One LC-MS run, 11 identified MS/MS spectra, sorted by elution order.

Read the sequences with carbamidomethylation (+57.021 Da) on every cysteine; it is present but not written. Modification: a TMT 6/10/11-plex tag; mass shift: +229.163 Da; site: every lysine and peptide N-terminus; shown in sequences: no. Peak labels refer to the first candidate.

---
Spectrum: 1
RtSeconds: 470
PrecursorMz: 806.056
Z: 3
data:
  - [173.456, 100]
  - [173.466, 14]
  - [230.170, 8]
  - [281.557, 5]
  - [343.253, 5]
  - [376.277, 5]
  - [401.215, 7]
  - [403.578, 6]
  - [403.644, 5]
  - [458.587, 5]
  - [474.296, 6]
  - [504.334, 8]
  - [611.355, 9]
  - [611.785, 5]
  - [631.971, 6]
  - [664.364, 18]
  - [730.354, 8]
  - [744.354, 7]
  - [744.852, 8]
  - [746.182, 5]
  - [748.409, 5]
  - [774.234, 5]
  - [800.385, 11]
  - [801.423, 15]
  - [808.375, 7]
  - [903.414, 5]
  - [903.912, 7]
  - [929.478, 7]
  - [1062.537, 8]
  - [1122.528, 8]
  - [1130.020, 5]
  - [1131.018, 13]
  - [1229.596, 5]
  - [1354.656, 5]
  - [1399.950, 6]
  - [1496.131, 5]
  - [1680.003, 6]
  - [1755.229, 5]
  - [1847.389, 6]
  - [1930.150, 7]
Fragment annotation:
| m/z | ion |
|---|---|
| 376.277 | y1 +K |
| 504.334 | y2 +Q |
| 664.364 | y3 +C |
| 801.423 | y4 +H |
| 401.215 | y4 2+ |
| 929.478 | y5 +Q |
| 903.414 | y13 2+ |
| 343.253 | b1 +L |
| 474.296 | b2 +M |
| 611.355 | b3 +H |
| 748.409 | b4 +H |
| 1062.537 | b7 +QGE |
| 611.785 | b8 2+ +C |
| 744.354 | b11 2+ +AGH |
| 808.375 | b12 2+ +Q |
| 800.385 | precursor-NH3 3+ |
| 230.170 | intact tag |
| 744.852 | b11 2+ iso1 |
| 903.912 | y13 2+ iso1 |
Top hit: LMHHQGECAGHQHCQK (firm, 99%)

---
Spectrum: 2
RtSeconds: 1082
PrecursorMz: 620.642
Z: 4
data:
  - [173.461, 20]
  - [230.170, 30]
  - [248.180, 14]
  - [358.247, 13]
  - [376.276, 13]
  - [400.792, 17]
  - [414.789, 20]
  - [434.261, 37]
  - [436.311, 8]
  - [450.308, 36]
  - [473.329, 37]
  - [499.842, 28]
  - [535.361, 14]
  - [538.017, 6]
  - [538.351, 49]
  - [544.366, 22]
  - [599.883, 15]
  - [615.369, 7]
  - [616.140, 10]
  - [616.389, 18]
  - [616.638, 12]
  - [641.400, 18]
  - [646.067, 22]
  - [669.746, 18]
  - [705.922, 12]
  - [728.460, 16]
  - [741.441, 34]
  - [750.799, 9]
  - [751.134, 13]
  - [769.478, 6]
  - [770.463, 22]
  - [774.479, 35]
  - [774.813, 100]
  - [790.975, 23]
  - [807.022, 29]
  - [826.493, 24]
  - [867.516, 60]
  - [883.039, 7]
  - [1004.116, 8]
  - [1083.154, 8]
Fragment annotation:
| m/z | ion |
|---|---|
| 376.276 | y1 +K |
| 473.329 | y2 +P |
| 544.366 | y3 +A |
| 770.463 | y5 +PE |
| 867.516 | y6 +P |
| 434.261 | y6 2+ |
| 641.400 | y8 2+ +GK |
| 705.922 | y9 2+ +E |
| 741.441 | y10 2+ +A |
| 790.975 | y11 2+ +V |
| 826.493 | y12 2+ +A |
| 883.039 | y13 2+ +L |
| 358.247 | b2 2+ +KQ |
| 414.789 | b3 2+ +L |
| 450.308 | b4 2+ +A |
| 499.842 | b5 2+ +V |
| 535.361 | b6 2+ +A |
| 599.883 | b7 2+ +E |
| 807.022 | b9 2+ +GK |
| 538.351 | b9 3+ |
| 646.067 | b12 3+ +PPE |
| 1004.116 | b13 2+ +A |
| 669.746 | b13 3+ |
| 616.140 | precursor-H2O 4+ |
| 616.389 | precursor-NH3 4+ |
| 615.369 | internal AEGK |
| 230.170 | intact tag |
| 616.638 | precursor-NH3 4+ iso1 |
Top hit: KQLAVAEGKPPEAPK (firm, 99%)

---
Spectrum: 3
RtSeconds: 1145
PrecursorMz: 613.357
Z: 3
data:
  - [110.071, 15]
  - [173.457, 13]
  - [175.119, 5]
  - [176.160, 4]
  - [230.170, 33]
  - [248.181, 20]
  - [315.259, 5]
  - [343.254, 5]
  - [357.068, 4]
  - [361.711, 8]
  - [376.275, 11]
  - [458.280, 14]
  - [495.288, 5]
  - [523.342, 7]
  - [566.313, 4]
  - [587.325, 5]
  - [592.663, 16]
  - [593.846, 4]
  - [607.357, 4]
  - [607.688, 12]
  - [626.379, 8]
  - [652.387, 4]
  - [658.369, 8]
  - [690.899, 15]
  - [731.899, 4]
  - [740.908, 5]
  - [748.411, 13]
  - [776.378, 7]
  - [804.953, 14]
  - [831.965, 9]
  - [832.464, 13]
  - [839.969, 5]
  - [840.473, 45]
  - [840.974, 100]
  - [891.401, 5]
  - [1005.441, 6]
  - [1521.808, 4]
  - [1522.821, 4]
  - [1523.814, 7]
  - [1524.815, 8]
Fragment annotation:
| m/z | ion |
|---|---|
| 376.275 | y1 +K |
| 523.342 | y2 +F |
| 652.387 | y3 +E |
| 626.379 | y6 2+ +QNK |
| 690.899 | y7 2+ +E |
| 748.411 | y8 2+ +D |
| 343.254 | b1 +I |
| 458.280 | b2 +D |
| 587.325 | b3 +E |
| 593.846 | b6 2+ +QNK |
| 658.369 | b7 2+ +E |
| 731.899 | b8 2+ +F |
| 315.259 | a1 |
| 607.357 | precursor-H2O 3+ |
| 607.688 | precursor-NH3 3+ |
| 230.170 | intact tag |
Top hit: IDEQNKEFK (firm, 99%)

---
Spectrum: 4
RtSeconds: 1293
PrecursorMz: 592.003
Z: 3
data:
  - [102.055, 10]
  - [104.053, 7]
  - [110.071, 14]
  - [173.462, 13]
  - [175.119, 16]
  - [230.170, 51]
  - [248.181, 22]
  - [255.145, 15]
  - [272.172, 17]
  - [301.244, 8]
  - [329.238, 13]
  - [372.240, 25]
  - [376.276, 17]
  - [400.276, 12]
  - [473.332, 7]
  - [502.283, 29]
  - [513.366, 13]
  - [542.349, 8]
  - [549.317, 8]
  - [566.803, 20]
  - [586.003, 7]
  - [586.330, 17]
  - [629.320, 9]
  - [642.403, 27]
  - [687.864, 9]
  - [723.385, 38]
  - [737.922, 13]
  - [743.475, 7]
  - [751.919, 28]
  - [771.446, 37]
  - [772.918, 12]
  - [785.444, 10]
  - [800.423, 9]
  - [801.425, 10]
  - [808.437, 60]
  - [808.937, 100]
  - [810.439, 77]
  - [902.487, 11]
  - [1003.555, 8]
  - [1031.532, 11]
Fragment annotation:
| m/z | ion |
|---|---|
| 175.119 | y1 +R |
| 272.172 | y2 +P |
| 743.475 | y4 +NK |
| 372.240 | y4 2+ |
| 1003.555 | y6 +ME |
| 502.283 | y6 2+ |
| 566.803 | y7 2+ +E |
| 687.864 | y9 2+ +LE |
| 723.385 | y10 2+ +A |
| 329.238 | b1 +V |
| 400.276 | b2 +A |
| 513.366 | b3 +L |
| 642.403 | b4 +E |
| 771.446 | b5 +E |
| 902.487 | b6 +M |
| 1031.532 | b7 +E |
| 751.919 | b9 2+ +NK |
| 255.145 | y2-NH3 |
| 301.244 | a1 |
| 586.003 | precursor-H2O 3+ |
| 586.330 | precursor-NH3 3+ |
| 102.055 | imm(E) |
| 104.053 | imm(M) |
| 230.170 | intact tag |
Top hit: VALEEMENKPR (firm, 99%)

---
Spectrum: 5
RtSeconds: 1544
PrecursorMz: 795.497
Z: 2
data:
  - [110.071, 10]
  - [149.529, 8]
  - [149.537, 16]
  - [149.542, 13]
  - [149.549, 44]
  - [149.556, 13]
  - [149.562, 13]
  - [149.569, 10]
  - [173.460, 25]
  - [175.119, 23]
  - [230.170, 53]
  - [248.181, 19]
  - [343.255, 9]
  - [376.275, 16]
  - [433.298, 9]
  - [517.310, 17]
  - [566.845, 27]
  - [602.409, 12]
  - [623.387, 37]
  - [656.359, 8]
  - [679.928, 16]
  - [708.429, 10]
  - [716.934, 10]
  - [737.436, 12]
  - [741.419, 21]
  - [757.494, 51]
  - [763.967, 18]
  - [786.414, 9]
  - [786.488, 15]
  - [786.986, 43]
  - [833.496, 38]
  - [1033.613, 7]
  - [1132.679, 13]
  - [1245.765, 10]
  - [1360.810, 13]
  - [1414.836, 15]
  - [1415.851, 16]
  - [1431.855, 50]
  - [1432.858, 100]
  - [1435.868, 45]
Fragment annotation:
| m/z | ion |
|---|---|
| 175.119 | y1 +R |
| 757.494 | y7 |
| 833.496 | b3 +MKD |
| 1033.613 | b5 +SL |
| 517.310 | b5 2+ |
| 1132.679 | b6 +V |
| 566.845 | b6 2+ |
| 1245.765 | b7 +L |
| 623.387 | b7 2+ |
| 679.928 | b8 2+ +L |
| 786.488 | precursor-H2O 2+ |
| 786.986 | precursor-NH3 2+ |
| 230.170 | intact tag |
Top hit: MKDSLVLLGR (firm, 99%)

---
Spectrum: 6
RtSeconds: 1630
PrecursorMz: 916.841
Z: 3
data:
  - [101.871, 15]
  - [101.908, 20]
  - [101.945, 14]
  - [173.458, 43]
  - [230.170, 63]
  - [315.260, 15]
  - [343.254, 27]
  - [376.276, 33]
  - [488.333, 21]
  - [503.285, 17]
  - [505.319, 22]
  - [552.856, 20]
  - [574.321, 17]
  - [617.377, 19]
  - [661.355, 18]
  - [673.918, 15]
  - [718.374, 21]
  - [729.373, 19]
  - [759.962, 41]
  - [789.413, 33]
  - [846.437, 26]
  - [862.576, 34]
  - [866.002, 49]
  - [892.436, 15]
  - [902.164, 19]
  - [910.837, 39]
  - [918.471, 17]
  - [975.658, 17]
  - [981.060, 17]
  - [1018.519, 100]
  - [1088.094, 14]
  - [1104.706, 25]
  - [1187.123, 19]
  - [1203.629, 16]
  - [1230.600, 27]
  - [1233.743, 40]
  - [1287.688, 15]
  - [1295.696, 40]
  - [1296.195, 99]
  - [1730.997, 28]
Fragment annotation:
| m/z | ion |
|---|---|
| 376.276 | y1 +K |
| 505.319 | y2 +E |
| 862.576 | y3 +K |
| 975.658 | y4 +I |
| 488.333 | y4 2+ |
| 1104.706 | y5 +E |
| 552.856 | y5 2+ |
| 1233.743 | y6 +E |
| 617.377 | y6 2+ |
| 673.918 | y7 2+ +I |
| 759.962 | y9 2+ +TA |
| 1730.997 | y11 +PD |
| 866.002 | y11 2+ |
| 1088.094 | y17 2+ |
| 1203.629 | y19 2+ +CA |
| 343.254 | b1 +L |
| 503.285 | b2 +C |
| 574.321 | b3 +A |
| 661.355 | b4 +S |
| 718.374 | b5 +G |
| 789.413 | b6 +A |
| 846.437 | b7 +G |
| 1018.519 | b9 +AT |
| 1230.600 | b11 +PD |
| 1187.123 | b19 2+ |
| 315.260 | a1 |
| 910.837 | precursor-H2O 3+ |
| 230.170 | intact tag |
Top hit: LCASGAGATPDTAIEEIKEK (firm, 99%)

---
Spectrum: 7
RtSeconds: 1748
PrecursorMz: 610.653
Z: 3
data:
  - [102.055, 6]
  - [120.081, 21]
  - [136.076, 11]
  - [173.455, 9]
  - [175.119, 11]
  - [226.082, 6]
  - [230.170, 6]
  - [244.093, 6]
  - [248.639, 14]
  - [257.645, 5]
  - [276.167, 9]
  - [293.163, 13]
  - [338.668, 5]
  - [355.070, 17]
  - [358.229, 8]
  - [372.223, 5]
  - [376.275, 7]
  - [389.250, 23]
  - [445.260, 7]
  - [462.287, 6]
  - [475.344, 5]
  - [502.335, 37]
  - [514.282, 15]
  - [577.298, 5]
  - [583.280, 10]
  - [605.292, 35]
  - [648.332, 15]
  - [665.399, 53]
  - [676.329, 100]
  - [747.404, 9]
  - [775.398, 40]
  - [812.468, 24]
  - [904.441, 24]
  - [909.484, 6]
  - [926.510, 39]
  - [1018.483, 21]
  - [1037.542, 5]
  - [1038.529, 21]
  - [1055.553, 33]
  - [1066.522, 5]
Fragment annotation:
| m/z | ion |
|---|---|
| 175.119 | y1 +R |
| 276.167 | y2 +T |
| 389.250 | y3 +L |
| 502.335 | y4 +I |
| 665.399 | y5 +Y |
| 812.468 | y6 +F |
| 926.510 | y7 +N |
| 1055.553 | y8 +E |
| 358.229 | b1 +Q |
| 445.260 | b2 +S |
| 605.292 | b3 +C |
| 676.329 | b4 +A |
| 775.398 | b5 +V |
| 904.441 | b6 +E |
| 1018.483 | b7 +N |
| 372.223 | y3-NH3 |
| 909.484 | y7-NH3 |
| 1037.542 | y8-H2O |
| 1038.529 | y8-NH3 |
| 577.298 | a3 |
| 648.332 | a4 |
| 747.404 | a5 |
| 226.082 | internal EN-H2O |
| 244.093 | internal EN |
| 102.055 | imm(E) |
| 120.081 | imm(F) |
| 136.076 | imm(Y) |
| 230.170 | intact tag |
Top hit: QSCAVENFYILTR (firm, 99%)

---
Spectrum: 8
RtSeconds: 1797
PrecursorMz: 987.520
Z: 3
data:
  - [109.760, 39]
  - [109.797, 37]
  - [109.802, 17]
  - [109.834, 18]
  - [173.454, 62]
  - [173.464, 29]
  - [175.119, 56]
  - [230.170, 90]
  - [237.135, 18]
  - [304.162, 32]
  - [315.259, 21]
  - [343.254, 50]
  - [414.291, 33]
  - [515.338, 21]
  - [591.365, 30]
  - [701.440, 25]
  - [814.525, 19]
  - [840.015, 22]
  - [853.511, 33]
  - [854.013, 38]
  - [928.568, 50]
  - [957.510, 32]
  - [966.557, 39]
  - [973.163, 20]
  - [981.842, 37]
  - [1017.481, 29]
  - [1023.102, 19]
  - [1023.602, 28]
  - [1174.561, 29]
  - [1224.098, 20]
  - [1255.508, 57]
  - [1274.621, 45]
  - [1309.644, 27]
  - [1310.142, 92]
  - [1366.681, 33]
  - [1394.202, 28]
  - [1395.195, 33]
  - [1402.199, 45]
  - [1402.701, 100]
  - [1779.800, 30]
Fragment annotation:
| m/z | ion |
|---|---|
| 175.119 | y1 +R |
| 304.162 | y2 +E |
| 1255.508 | y9 |
| 1779.800 | y14 |
| 1309.644 | y22 2+ |
| 343.254 | b1 +L |
| 414.291 | b2 +A |
| 515.338 | b3 +T |
| 701.440 | b5 +VS |
| 814.525 | b6 +L |
| 928.568 | b7 +N |
| 591.365 | b9 2+ +PR |
| 853.511 | b14 2+ |
| 966.557 | b16 2+ +PE |
| 1023.102 | b17 2+ +L |
| 315.259 | a1 |
| 981.842 | precursor-NH3 3+ |
| 230.170 | intact tag |
| 854.013 | b14 2+ iso1 |
| 1023.602 | b17 2+ iso1 |
Top hit: LATVSLNPRPLNSLPELYCCEER (good, 90%)

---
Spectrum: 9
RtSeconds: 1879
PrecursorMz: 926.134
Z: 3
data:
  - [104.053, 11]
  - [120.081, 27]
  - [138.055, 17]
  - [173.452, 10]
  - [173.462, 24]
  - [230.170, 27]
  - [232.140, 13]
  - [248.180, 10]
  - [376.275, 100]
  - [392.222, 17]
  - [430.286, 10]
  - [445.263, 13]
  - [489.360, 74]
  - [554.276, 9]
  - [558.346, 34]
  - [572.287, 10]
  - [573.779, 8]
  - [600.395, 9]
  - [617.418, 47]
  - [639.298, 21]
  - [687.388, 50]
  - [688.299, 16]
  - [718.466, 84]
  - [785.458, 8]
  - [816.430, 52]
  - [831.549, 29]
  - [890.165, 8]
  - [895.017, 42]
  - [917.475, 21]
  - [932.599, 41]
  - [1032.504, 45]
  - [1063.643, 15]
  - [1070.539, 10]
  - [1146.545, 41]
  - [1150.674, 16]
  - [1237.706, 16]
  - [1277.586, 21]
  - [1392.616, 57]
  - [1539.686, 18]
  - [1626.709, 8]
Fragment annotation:
| m/z | ion |
|---|---|
| 376.275 | y1 +K |
| 489.360 | y2 +I |
| 617.418 | y3 +Q |
| 718.466 | y4 +T |
| 831.549 | y5 +L |
| 932.599 | y6 +T |
| 1063.643 | y7 +M |
| 1150.674 | y8 +S |
| 1237.706 | y9 +S |
| 445.263 | b2 +SQ |
| 558.346 | b3 +I |
| 687.388 | b4 +E |
| 816.430 | b5 +E |
| 917.475 | b6 +T |
| 1032.504 | b7 +D |
| 1146.545 | b8 +N |
| 1277.586 | b9 +M |
| 1392.616 | b10 +D |
| 1539.686 | b11 +F |
| 1626.709 | b12 +S |
| 600.395 | y3-NH3 |
| 104.053 | imm(M) |
| 120.081 | imm(F) |
| 230.170 | intact tag |
Top hit: SQIEETDNMDFSSMTLTQIK (firm, 99%)

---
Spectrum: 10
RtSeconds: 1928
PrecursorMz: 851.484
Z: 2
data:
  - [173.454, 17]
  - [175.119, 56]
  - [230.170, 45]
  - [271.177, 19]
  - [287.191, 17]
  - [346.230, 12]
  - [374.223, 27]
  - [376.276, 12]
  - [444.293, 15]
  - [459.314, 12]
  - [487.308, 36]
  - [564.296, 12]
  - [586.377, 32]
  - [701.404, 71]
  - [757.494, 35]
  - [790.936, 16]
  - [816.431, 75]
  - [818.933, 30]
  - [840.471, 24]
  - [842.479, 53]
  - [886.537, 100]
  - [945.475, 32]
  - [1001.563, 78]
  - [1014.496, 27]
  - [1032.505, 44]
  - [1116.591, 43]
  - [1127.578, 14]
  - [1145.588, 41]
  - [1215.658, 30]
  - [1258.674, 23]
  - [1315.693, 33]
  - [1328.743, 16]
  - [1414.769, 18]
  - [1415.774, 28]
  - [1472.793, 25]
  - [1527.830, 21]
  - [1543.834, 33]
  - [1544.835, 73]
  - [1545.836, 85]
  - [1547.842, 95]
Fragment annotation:
| m/z | ion |
|---|---|
| 175.119 | y1 +R |
| 444.293 | y4 +GVL |
| 757.494 | y7 +SLI |
| 886.537 | y8 +E |
| 1001.563 | y9 +D |
| 1116.591 | y10 +D |
| 1215.658 | y11 +V |
| 1328.743 | y12 +L |
| 1415.774 | y13 +S |
| 287.191 | b1 +G |
| 374.223 | b2 +S |
| 487.308 | b3 +L |
| 586.377 | b4 +V |
| 701.404 | b5 +D |
| 816.431 | b6 +D |
| 945.475 | b7 +E |
| 1032.505 | b8 +S |
| 1145.588 | b9 +L |
| 1258.674 | b10 +I |
| 1315.693 | b11 +G |
| 1414.769 | b12 +V |
| 271.177 | y2-NH3 |
| 1014.496 | b8-H2O |
| 1127.578 | b9-H2O |
| 346.230 | a2 |
| 459.314 | a3 |
| 842.479 | precursor-H2O 2+ |
| 230.170 | intact tag |
Top hit: GSLVDDESLIGVLR (firm, 99%)

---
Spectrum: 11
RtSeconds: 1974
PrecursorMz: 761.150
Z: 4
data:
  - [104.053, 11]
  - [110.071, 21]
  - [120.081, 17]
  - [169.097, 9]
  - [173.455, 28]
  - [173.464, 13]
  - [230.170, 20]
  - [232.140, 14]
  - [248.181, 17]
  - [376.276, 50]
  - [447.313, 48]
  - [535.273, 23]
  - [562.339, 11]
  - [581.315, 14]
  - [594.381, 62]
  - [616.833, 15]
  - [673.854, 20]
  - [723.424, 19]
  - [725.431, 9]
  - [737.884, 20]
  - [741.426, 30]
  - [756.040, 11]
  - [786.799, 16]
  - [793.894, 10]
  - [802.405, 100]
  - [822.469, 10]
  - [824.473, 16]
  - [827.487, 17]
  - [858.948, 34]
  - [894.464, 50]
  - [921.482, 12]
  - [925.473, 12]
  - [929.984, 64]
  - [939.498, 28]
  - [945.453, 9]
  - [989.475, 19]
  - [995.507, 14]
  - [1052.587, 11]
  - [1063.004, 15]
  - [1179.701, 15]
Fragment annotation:
| m/z | ion |
|---|---|
| 376.276 | y1 +K |
| 447.313 | y2 +A |
| 594.381 | y3 +F |
| 723.424 | y4 +E |
| 824.473 | y5 +T |
| 939.498 | y6 +D |
| 1052.587 | y7 +I |
| 822.469 | b6 |
| 581.315 | b10 2+ |
| 616.833 | b11 2+ +A |
| 673.854 | b12 2+ +N |
| 737.884 | b13 2+ +Q |
| 802.405 | b14 2+ +E |
| 858.948 | b15 2+ +I |
| 894.464 | b16 2+ +A |
| 929.984 | b17 2+ +A |
| 995.507 | b18 2+ +M |
| 921.482 | y6-H2O |
| 793.894 | b14-NH3 2+ |
| 104.053 | imm(M) |
| 110.071 | imm(H) |
| 120.081 | imm(F) |
| 230.170 | intact tag |
Top hit: ALEAAHGPGQANQEIAAMIDTEFAK (firm, 99%)

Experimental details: organism=Homo sapiens. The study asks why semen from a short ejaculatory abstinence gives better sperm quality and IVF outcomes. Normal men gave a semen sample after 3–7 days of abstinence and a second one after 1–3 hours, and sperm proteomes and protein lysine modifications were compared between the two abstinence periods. The proteins were cleaved with trypsin. For these measurements the instrument was Orbitrap Fusion and fragmentation was done by HCD.